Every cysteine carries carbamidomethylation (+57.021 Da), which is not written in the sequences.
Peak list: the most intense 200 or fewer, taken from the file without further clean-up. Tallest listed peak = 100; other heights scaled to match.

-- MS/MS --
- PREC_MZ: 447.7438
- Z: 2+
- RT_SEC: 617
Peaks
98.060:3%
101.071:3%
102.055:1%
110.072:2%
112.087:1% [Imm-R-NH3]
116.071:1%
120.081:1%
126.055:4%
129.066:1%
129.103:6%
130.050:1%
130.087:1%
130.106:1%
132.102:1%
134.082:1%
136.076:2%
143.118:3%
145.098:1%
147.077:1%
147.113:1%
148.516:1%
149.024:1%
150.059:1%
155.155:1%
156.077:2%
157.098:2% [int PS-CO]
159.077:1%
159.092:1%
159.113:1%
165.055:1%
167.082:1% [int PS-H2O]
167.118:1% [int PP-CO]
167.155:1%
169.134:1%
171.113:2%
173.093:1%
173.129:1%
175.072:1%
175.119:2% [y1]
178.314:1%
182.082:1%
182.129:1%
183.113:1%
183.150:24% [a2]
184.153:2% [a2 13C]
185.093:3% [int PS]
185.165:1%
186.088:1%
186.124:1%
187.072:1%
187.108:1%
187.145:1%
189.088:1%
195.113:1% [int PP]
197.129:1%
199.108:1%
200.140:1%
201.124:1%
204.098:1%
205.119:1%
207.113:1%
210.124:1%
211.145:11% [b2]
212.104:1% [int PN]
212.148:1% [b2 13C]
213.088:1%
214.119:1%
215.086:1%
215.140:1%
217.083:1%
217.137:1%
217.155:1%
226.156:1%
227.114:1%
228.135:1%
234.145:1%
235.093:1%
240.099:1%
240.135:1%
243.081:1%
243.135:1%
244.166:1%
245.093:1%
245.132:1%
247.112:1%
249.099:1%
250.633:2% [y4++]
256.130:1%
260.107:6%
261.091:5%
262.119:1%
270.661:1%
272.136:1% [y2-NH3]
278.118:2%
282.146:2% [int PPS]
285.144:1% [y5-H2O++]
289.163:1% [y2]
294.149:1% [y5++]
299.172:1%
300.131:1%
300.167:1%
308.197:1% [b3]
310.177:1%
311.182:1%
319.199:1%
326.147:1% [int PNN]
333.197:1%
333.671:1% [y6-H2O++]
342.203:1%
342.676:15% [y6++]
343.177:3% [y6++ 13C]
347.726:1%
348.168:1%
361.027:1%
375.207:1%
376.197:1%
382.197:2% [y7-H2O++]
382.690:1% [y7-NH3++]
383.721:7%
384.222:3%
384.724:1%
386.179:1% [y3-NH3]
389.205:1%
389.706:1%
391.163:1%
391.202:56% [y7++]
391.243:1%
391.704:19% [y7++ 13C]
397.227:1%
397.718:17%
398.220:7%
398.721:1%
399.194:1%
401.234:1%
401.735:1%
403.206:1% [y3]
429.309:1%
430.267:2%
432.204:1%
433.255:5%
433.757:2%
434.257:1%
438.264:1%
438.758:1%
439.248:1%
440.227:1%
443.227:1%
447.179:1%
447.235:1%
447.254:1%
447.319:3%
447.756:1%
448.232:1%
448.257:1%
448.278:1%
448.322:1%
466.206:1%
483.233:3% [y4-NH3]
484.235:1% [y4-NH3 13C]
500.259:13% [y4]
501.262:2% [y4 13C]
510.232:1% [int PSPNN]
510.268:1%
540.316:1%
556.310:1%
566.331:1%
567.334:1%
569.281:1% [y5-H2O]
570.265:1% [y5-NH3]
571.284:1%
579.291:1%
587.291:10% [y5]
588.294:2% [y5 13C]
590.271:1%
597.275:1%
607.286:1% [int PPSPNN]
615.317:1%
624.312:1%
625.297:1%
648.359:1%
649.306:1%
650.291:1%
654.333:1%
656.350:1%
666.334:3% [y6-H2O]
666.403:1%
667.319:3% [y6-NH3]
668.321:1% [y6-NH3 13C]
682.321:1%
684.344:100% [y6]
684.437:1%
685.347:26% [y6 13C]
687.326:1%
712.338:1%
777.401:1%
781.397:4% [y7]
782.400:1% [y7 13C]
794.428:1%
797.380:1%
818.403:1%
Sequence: LPPSPNNR, 99%
Modified residues: none
Monoisotopic mass: 893.4719 Da
Error: +1.3 ppm
Explained intensity: 66%
Bond coverage: 7 of 7
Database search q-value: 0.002
Protein match: Collagen alpha-1(VI) chain (COL6A1, P12109)
Residues: 715-722
Protein's organism: Homo sapiens
Cleavage: one end was not made by the enzyme

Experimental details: Biological source: Homo sapiens. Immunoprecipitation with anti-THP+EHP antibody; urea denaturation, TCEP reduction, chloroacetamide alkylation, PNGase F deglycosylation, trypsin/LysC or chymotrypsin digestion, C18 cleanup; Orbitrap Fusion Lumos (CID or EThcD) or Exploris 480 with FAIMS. The sample: method: Orbitrap Fusion Lumos, chymotrypsin digest, EThcD. Proteolytic enzyme: chymotrypsin. Fragmentation = HCD.